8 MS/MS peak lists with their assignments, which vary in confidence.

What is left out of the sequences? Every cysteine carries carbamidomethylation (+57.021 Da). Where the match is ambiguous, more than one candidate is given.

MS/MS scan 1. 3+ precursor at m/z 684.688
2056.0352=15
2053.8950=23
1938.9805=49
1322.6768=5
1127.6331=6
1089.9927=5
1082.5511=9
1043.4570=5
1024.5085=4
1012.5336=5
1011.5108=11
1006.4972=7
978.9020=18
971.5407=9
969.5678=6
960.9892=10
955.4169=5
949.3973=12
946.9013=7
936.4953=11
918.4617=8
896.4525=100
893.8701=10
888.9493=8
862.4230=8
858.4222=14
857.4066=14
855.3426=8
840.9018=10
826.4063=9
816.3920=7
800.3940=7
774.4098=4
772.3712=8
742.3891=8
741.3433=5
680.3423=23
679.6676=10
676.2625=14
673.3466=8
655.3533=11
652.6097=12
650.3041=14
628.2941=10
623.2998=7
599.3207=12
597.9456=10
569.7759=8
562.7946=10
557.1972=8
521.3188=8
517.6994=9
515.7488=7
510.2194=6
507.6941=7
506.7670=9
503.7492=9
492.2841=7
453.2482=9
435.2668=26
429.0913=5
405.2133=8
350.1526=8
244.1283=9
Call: LFGSVEHLQLAN[Deamidated]SYGLFR
Reliability: very high
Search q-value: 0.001 | Precursor neutral mass: 2051.042 Da | Order taken from the database: G3-S4, V5-Q9, L10-A11, L16-R18
Assigned peaks:
internal GSV	244.1283
b4	405.2133
y3	435.2668
y4	492.2841
y5	655.3533
y6	742.3891
b14-NH3++	772.3712
b15-H2O++	800.3940
y7	857.4066
y16++	896.4525
y17-H2O++	960.9892
b9	1011.5108
y9-NH3	1024.5085
y17	1938.9805

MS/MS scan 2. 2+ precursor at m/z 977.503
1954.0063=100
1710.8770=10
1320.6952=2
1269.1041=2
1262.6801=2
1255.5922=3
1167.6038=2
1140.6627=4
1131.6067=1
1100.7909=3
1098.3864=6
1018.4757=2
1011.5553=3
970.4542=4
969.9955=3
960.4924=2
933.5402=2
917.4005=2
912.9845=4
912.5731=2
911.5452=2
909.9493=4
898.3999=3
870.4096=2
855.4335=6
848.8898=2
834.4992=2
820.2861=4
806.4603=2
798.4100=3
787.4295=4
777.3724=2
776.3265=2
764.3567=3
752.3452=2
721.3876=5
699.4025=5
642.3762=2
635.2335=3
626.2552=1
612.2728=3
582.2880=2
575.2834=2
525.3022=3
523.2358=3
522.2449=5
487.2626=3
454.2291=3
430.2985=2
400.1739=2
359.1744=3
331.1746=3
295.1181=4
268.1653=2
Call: MLNYIEQEVIGPDGLIK plus a sodium ion in place of a proton (+21.982 Da), site not determined
Reliability: low
Precursor neutral mass: 1952.991 Da
Assigned peaks:
a3	331.1746
b3	359.1744
y4	430.2985
y6	642.3762
y7	699.4025
b6	764.3567
y14++	798.4100
y15++	855.4335
y9	911.5452
b10	1255.5922

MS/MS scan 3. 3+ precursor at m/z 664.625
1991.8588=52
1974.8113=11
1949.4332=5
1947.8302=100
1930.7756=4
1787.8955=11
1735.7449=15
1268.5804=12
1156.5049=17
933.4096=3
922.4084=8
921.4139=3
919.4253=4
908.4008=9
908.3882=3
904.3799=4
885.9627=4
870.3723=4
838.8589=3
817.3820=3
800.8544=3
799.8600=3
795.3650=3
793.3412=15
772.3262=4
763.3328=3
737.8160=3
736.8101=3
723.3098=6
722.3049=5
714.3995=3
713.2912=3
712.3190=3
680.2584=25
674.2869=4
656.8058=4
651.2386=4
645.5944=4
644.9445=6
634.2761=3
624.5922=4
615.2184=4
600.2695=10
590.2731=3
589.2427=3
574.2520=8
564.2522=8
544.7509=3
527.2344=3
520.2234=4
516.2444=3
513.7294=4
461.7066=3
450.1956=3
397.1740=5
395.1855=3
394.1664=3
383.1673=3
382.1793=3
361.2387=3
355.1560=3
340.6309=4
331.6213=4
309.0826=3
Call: [Delta:H(2)C(2)]-TEHRPCTYQLCACNR
Reliability: moderate
Precursor neutral mass: 1990.853 Da
Assigned peaks:
y5++	340.6309
b3	394.1664
y6++	397.1740
y4	520.2234
b8-H2O++	527.2344
b9++	600.2695
b10++	656.8058
y5	680.2584
y11-NH3++	713.2912
b11++	736.8101
b12-H2O++	763.3328
y6	793.3412
y12++	799.8600
y7-NH3	904.3799
b7	908.4008
y7	921.4139
y13	1735.7449
precursor	1991.8588

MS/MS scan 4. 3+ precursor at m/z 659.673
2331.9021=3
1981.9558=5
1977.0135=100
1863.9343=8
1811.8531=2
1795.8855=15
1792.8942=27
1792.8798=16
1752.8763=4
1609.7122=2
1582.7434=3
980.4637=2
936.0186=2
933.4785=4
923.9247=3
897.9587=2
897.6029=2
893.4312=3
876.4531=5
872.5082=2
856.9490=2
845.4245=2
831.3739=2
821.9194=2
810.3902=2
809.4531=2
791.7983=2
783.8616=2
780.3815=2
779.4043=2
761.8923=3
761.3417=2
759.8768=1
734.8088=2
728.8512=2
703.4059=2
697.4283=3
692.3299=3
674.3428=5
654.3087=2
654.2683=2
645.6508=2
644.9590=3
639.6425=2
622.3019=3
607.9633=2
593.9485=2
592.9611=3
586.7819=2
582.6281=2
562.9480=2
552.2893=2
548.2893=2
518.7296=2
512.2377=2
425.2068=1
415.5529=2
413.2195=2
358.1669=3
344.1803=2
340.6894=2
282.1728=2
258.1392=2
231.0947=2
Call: IAPLAEGALPYNLAELQR + a calcium ion in place of two protons (+37.947 Da) (site open)
Reliability: very low
Lower-ranked matches: RHMSERTVVADGSLGHPK, very low
The evidence is split between these peptides.
Precursor neutral mass: 1975.997 Da
Assigned peaks (best match):
y9++	552.2893
b8	761.3417
y14	1582.7434
y16	1792.8942
y17	1863.9343

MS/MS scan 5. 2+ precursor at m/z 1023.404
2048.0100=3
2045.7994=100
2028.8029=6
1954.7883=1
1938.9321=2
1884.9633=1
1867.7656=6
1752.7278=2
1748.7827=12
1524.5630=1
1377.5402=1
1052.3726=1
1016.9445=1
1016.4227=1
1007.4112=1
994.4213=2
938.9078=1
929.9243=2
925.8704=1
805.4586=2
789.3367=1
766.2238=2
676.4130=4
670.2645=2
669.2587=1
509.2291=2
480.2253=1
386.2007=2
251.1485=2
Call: HLEECPLDSSLCSDHSC
Reliability: high
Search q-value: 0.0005 | Precursor neutral mass: 2044.793 Da | Cleavage: one end was not made by the enzyme | Order taken from the database: H1-L2, P6-D8, S9-S16
Assigned peaks:
b2	251.1485
b4	509.2291
b5	669.2587
b8	994.4213
y9	1052.3726
y12	1377.5402
b16	1867.7656

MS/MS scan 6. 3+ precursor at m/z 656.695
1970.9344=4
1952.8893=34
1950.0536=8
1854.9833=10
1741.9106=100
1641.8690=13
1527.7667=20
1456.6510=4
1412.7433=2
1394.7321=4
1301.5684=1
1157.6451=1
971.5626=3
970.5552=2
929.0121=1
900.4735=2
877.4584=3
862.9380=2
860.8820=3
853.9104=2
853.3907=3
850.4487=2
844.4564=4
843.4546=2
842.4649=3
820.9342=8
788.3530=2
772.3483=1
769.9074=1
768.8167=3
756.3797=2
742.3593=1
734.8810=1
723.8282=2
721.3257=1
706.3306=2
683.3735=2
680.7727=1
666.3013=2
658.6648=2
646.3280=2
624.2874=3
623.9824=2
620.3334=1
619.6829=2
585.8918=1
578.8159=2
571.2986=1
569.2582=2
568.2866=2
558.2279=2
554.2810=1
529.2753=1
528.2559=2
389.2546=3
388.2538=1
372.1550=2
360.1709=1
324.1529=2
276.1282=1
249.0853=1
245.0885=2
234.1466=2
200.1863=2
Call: LITIN[Deamidated]QQWKPVEELQK
Reliability: high
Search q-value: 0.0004 | Precursor neutral mass: 1967.063 Da | Order taken from the database: P10-V11, L14-K16
Assigned peaks:
y3	388.2538
internal N[Deamidated]QQW	558.2279
internal QQWK	571.2986
y9++	578.8159
y5	646.3280
y13++	820.9342
y7	842.4649
y14-NH3++	862.9380
y8	970.5552
y11-H2O	1394.7321
y11	1412.7433
y12	1527.7667
y14	1741.9106
y15	1854.9833

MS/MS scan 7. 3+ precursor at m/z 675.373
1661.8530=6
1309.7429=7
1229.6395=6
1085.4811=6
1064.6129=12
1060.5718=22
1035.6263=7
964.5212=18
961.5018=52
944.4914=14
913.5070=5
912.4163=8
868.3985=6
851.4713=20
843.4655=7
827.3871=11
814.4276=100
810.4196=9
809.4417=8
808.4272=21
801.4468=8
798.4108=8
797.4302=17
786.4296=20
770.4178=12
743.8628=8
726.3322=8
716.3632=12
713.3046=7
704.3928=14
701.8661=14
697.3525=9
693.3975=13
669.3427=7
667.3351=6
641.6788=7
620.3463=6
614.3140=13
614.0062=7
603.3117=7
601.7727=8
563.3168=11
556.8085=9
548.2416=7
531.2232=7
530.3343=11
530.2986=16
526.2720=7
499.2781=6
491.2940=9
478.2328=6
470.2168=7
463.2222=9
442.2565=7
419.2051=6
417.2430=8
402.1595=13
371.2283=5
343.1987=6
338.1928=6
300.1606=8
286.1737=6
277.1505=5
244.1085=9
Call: KLEQDTVFVLAN[Ammonia-loss]YILFK
Reliability: low
Precursor neutral mass: 2023.097 Da
Assigned peaks:
y2-NH3	277.1505
b3	371.2283
internal DTVF	463.2222
b4	499.2781
b5	614.3140
b6-H2O	697.3525
a7	786.4296
b14++	809.4417
b7	814.4276
y7	851.4713
b8	961.5018
b9	1060.5718
y11	1309.7429

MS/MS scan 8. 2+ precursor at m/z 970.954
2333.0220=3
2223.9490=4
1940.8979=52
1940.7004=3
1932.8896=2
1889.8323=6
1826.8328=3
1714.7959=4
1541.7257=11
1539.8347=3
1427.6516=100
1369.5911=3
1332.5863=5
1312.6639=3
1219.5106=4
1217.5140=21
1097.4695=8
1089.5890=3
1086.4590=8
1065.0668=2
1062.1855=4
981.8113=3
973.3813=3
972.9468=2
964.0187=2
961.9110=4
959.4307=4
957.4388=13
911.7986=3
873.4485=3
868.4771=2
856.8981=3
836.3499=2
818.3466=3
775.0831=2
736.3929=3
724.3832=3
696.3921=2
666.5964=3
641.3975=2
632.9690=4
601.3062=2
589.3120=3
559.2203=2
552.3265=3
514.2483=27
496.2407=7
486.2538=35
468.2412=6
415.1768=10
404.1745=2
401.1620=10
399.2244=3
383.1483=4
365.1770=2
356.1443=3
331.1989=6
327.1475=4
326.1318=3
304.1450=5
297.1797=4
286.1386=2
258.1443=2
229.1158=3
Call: EVN[Deamidated]GLPIMESNYFDPSK
Reliability: high
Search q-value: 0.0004 | Precursor neutral mass: 1939.893 Da | Order taken from the database: E1-V2, N3-G4, P6-I7, S10-D14, P15-K17
Assigned peaks:
b2	229.1158
internal N[Deamidated]GL	286.1386
b3-H2O	326.1318
y3	331.1989
b4	401.1620
a5	486.2538
b5-H2O	496.2407
b5	514.2483
a7	696.3921
b7	724.3832
y15++	856.8981
y8	957.4388
y9	1086.4590
y10	1217.5140
y12	1427.6516
precursor	1940.8979

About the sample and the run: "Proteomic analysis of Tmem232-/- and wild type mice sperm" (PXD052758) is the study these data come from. Taxon: Mus musculus. The protease used was trypsin. Instrument | timsTOF Pro. The peak lists were processed by MaxQuant, which moves fragments of known charge to their 1+ m/z.